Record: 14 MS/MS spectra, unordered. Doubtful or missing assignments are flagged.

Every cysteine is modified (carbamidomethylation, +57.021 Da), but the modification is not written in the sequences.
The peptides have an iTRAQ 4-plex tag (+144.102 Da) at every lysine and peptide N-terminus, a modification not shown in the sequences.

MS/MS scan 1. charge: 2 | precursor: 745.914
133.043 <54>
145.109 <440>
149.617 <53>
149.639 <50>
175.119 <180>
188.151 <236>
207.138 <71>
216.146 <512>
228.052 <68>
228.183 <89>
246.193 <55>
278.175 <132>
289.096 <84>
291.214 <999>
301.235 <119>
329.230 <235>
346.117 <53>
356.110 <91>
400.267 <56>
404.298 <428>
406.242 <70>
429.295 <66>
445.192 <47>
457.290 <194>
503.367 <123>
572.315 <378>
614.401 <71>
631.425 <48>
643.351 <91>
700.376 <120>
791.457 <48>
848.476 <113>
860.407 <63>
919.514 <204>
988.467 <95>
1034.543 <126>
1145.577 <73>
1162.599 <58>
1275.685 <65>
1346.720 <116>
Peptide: AIQDAGCQVLK
Match confidence: 0.99
Bonds covered: 10 of 10
Observed mass: 1489.813 Da
Peak assignments:
291.214 y1
216.146 b1
145.109 cleaved tag
404.298 y2
572.315 b4
188.151 a1
329.230 b2
919.514 y7
457.290 b3
1034.543 y8
503.367 y3
700.376 b6
301.235 a2
848.476 y6
988.467 b8
643.351 b5
289.096 int(CQ)
1145.577 y9-NH3
614.401 y4-NH3
429.295 a3
1275.685 y10
860.407 b7
1162.599 y9
133.043 C(cam) immonium
346.117 int(GCQ)
631.425 y4
791.457 y5

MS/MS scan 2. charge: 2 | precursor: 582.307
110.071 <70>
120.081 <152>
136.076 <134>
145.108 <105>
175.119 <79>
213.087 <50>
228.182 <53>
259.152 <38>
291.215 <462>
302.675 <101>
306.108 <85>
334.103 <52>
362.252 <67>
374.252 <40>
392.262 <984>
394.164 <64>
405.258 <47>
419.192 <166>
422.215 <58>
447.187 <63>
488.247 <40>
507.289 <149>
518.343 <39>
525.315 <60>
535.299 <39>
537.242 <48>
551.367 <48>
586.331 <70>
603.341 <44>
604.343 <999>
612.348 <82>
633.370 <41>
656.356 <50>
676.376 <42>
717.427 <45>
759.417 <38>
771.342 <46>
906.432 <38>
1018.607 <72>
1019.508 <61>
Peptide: IDDFLSPGR
Match confidence: 0.50
Next best: GYGLRCHR via the M+1 peak 0.15
Observed mass: 1162.599 Da
Peak assignments, assuming the first:
120.081 F immonium
145.108 cleaved tag
175.119 y1
676.376 y6
488.247 b3
906.432 y8

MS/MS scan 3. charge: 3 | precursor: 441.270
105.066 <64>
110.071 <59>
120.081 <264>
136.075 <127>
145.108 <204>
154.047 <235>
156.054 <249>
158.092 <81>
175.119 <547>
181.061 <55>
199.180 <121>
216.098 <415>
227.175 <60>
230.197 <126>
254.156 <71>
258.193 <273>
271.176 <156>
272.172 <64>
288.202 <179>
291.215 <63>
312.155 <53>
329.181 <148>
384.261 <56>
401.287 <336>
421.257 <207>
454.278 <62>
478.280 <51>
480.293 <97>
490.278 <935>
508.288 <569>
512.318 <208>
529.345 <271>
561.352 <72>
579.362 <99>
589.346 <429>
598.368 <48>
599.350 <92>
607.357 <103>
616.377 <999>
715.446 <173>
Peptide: LYSVVSQLIR
Match confidence: 0.99
Bonds covered: 9 of 9
Observed mass: 1320.788 Da
Peak assignments:
616.377 y5
490.278 b3-H2O
508.288 b3
175.119 y1
589.346 b4-H2O
216.098 int(SQ)
401.287 y3
258.193 b1
529.345 y4
512.318 y4-NH3
421.257 b2
145.108 cleaved tag
288.202 y2
715.446 y6
271.176 y2-NH3
329.181 int(SQL)
136.075 Y immonium
230.197 a1
199.180 int(LI-CO)
607.357 b4
579.362 a4
480.293 a3
599.350 y5-NH3
158.092 y1-NH3
227.175 int(LI)
384.261 y3-NH3
598.368 y5-H2O

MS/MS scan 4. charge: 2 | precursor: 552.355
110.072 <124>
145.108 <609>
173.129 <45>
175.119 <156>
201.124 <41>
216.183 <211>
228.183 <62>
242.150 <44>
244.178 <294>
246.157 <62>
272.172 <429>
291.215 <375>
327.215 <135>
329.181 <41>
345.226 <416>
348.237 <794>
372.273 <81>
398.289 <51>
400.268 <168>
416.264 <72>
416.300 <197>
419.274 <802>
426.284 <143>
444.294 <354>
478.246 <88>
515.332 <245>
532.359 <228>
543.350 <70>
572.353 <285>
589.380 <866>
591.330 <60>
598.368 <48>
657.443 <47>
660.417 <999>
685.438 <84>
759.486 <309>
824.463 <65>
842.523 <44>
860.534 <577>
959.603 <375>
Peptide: VTVAGLAGK
Match confidence: 0.99
Bonds covered: 8 of 8
Observed mass: 1102.695 Da
Peak assignments:
660.417 y6
589.380 y5
419.274 y3
348.237 y2
145.108 cleaved tag
860.534 y8
345.226 b2
291.215 y1
444.294 b3
759.486 y7
244.178 b1
572.353 b5
515.332 b4
532.359 y4
216.183 a1
416.300 a3
426.284 b3-H2O
327.215 b2-H2O
685.438 b6
543.350 precursor-H2O^2
657.443 a6
173.129 int(TV-CO)
842.523 y8-H2O
242.150 int(AGL)
201.124 int(TV)
329.181 int(TVAG)

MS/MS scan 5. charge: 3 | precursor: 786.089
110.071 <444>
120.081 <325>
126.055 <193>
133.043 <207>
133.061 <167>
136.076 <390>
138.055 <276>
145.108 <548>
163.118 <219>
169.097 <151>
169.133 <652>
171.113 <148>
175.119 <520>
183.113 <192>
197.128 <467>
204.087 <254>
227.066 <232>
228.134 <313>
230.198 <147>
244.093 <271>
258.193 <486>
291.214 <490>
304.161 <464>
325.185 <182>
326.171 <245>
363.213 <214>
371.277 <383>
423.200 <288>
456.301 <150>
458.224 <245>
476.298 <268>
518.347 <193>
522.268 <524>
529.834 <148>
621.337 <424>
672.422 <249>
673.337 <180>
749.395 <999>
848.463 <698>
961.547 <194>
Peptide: DYVVQVIVSQPVQTPTPVEN
Match confidence: 0.90
Bonds covered: 8 of 19
Observed mass: 2355.245 Da
Peak assignments:
749.395 b5
848.463 b6
145.108 cleaved tag
522.268 b3
621.337 b4
136.076 Y immonium
423.200 b2
244.093 y2-H2O
458.224 y4
326.171 int(PVE)
961.547 b7
325.185 int(QPV)
133.061 y1

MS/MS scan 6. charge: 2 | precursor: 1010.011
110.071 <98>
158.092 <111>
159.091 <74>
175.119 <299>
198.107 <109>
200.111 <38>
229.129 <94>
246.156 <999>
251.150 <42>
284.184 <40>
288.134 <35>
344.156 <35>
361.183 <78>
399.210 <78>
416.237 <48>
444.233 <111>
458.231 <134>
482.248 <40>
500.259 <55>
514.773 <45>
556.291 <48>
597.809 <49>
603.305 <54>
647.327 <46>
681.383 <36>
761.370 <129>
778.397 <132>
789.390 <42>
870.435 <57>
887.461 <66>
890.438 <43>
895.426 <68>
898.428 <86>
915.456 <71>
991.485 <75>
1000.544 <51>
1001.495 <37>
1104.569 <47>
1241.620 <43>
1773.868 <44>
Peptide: RDTFNHLTTWLEDAR
Match confidence: 0.99
Bonds covered: 10 of 14
Observed mass: 2018.007 Da
Peak assignments:
246.156 y2
175.119 y1
778.397 b5
761.370 b5-NH3
158.092 y1-NH3
110.071 H immonium
229.129 y2-NH3
898.428 b6-NH3
361.183 y3
399.210 b2-NH3
991.485 y8
159.091 W immonium
915.456 b6
887.461 a6
500.259 b3-NH3
603.305 y5
416.237 b2
556.291 b8-H2O^2
1104.569 y9
647.327 b4-NH3
514.773 b7^2
1773.868 b13
1241.620 y10
890.438 y7
789.390 y6
251.150 int(HL)
1001.495 precursor-NH3^2
288.134 int(TW)
344.156 y3-NH3

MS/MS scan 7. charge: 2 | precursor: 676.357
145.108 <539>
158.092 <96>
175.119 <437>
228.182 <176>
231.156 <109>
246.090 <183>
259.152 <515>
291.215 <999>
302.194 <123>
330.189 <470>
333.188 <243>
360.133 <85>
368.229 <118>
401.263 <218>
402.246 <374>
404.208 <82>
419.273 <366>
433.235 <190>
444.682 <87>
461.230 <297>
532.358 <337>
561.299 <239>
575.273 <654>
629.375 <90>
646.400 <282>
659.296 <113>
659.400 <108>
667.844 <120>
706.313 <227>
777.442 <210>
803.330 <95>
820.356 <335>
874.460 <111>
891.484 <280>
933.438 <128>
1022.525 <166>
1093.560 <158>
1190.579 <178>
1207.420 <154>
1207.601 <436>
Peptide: NAMNMNLQK
Match confidence: 0.99
Bonds covered: 8 of 8
Observed mass: 1350.699 Da
Peak assignments:
291.215 y1
575.273 b4
145.108 cleaved tag
259.152 b1
330.189 b2
402.246 y2-NH3
419.273 y2
532.358 y3
820.356 b6
461.230 b3
646.400 y4
891.484 y6
706.313 b5
401.263 y2-H2O
777.442 y5
433.235 a3
246.090 int(MN)
1022.525 y7
1093.560 y8
933.438 b7
302.194 a2
667.844 precursor-NH3^2
874.460 y6-NH3
231.156 a1
803.330 b6-NH3
629.375 y4-NH3
360.133 int(NMN)

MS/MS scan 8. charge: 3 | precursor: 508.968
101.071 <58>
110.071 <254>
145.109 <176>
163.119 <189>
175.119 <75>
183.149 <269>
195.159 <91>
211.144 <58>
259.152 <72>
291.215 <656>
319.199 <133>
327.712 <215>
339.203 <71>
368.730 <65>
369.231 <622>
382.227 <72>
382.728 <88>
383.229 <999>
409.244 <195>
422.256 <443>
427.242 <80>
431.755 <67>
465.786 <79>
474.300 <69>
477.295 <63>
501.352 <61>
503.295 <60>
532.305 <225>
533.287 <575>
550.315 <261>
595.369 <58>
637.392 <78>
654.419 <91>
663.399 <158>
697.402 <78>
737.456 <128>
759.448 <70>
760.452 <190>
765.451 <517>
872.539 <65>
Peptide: KYGQPIQMK
Match confidence: 0.99
Bonds covered: 6 of 8
Observed mass: 1523.882 Da
Peak assignments:
383.229 b4^2
291.215 y1
533.287 y3-NH3
765.451 b4
422.256 y2
183.149 int(PI-CO)
550.315 y3
532.305 y3-H2O
760.452 y5
145.109 cleaved tag
663.399 y4
319.199 b3^2
737.456 a4
637.392 b3
339.203 int(QPI)
431.755 b5^2
503.295 precursor-NH3^3
211.144 int(PI)
101.071 Q immonium

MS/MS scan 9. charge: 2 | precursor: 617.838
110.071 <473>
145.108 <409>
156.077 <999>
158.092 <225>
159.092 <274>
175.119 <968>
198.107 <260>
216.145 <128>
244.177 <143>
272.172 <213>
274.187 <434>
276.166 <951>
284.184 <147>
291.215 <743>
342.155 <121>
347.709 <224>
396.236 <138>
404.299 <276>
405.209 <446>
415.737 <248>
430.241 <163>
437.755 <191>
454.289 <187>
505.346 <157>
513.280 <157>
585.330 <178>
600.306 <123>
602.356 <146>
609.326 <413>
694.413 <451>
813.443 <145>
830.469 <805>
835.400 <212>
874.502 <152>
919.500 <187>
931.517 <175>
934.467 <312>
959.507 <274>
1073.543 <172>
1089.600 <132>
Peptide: RVAMIDETR
Match confidence: 0.99
Bonds covered: 6 of 8
Observed mass: 1233.661 Da
Peak assignments:
175.119 y1
276.166 y2
830.469 b6
405.209 y3
609.326 precursor-NH3^2
145.108 cleaved tag
934.467 y8
959.507 b7
415.737 b6^2
158.092 y1-NH3
835.400 y7
454.289 b3-NH3
585.330 b4-NH3
931.517 a7
602.356 b4
813.443 b6-NH3

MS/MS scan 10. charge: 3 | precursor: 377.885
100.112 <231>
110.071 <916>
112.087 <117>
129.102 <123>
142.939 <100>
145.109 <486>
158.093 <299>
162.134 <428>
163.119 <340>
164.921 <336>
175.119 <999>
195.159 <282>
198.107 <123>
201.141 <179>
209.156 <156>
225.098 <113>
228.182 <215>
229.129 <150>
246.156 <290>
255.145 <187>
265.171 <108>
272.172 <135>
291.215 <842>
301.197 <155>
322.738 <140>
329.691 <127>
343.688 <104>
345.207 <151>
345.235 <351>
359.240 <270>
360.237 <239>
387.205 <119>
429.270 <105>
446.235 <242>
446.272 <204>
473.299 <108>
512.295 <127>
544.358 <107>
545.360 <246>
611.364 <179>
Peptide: RQQESLAR
Match confidence: 0.99
Bonds covered: 5 of 7
Observed mass: 1130.633 Da
Peak assignments:
175.119 y1
145.109 cleaved tag
158.093 y1-NH3
246.156 y2
359.240 y3
446.272 y4
229.129 y2-NH3
387.205 b5^2
112.087 R-NH3 immonium
429.270 b2
343.688 b4^2

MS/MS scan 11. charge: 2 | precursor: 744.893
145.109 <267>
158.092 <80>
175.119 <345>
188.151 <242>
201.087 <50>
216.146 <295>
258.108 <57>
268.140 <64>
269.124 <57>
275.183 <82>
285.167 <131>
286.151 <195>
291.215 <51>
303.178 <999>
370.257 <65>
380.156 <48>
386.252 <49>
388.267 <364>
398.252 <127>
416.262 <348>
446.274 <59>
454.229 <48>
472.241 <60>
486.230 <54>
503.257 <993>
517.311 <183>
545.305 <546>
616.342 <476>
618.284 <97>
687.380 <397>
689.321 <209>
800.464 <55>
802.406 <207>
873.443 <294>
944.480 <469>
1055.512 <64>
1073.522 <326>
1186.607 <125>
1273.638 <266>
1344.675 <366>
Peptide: ASLEAAIADAEQR
Match confidence: 0.99
Bonds covered: 11 of 12
Observed mass: 1487.771 Da
Peak assignments:
303.178 b2
503.257 y4
545.305 b4
616.342 b5
944.480 y9
687.380 b6
388.267 a3
416.262 b3
175.119 y1
1073.522 y10
216.146 b1
873.443 y8
145.109 cleaved tag
1273.638 y12
188.151 a1
689.321 y6
802.406 y7
286.151 y2-NH3
517.311 a4
285.167 b2-H2O
398.252 b3-H2O
1186.607 b11
618.284 y5
275.183 a2
158.092 y1-NH3
1055.512 y10-H2O
258.108 int(EQ)
800.464 b7
486.230 y4-NH3
201.087 int(EA)

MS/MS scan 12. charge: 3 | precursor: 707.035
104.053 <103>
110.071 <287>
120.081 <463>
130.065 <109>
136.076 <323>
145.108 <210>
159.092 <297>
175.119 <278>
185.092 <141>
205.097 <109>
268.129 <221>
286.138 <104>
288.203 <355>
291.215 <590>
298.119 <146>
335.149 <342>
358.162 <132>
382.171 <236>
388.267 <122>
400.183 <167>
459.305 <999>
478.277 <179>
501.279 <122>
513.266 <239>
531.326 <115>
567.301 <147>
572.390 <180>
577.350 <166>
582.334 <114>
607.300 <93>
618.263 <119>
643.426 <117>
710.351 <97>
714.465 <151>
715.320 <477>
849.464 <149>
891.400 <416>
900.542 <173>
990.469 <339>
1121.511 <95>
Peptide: YVAVPACEHVFIWDLR
Match confidence: 0.90
Bonds covered: 5 of 15
Observed mass: 2118.083 Da
Peak assignments:
120.081 F immonium
288.203 y2
136.076 Y immonium
159.092 W immonium
110.071 H immonium
175.119 y1
145.108 cleaved tag
478.277 b3
577.350 b4
849.464 y6

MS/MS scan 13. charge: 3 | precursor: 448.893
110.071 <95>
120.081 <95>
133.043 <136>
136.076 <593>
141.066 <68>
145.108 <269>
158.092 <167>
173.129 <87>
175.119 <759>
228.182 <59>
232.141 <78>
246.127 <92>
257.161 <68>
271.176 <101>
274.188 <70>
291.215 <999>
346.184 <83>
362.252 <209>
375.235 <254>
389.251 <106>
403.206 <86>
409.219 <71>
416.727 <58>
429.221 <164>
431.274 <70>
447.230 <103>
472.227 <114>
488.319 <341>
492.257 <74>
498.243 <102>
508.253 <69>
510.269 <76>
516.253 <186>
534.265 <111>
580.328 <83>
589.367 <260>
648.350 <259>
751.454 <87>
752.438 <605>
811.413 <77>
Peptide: SNTSYCLTVR
Match confidence: 0.99
Bonds covered: 9 of 9
Observed mass: 1343.657 Da
Peak assignments:
175.119 y1
136.076 Y immonium
488.319 y4
145.108 cleaved tag
648.350 y5
375.235 y3
516.253 b4-H2O
158.092 y1-NH3
429.221 b3-H2O
133.043 C(cam) immonium
534.265 b4
447.230 b3
346.184 b2
232.141 b1
811.413 y6
274.188 y2
257.161 y2-NH3

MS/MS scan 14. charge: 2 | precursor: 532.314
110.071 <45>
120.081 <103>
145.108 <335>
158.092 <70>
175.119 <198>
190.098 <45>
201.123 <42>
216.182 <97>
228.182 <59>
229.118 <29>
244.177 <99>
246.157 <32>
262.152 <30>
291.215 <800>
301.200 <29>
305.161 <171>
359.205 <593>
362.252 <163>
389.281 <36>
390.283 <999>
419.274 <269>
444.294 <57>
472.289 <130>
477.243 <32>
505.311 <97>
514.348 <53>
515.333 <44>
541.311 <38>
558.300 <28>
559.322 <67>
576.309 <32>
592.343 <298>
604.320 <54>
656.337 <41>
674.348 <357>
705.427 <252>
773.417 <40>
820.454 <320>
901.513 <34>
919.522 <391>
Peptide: VDISDVK
Match confidence: 0.99
Bonds covered: 6 of 6
Observed mass: 1062.613 Da
Peak assignments:
390.283 y2
291.215 y1
359.205 b2
674.348 b5
145.108 cleaved tag
820.454 y6
592.343 y4
705.427 y5
472.289 b3
244.177 b1
505.311 y3
216.182 a1
559.322 b4
444.294 a3
201.123 int(IS)
656.337 b5-H2O
773.417 b6
541.311 b4-H2O
229.118 int(DI)

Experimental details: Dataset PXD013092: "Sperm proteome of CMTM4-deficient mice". Derived from Mus musculus. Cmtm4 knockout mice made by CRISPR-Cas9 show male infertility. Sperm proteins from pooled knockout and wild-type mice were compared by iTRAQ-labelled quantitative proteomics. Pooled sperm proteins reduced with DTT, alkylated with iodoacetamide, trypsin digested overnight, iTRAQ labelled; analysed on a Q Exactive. Sample conditions: material: sperm; itraq mix: Cmtm4 knockout and wild type. Digested with trypsin. Recorded on Q Exactive.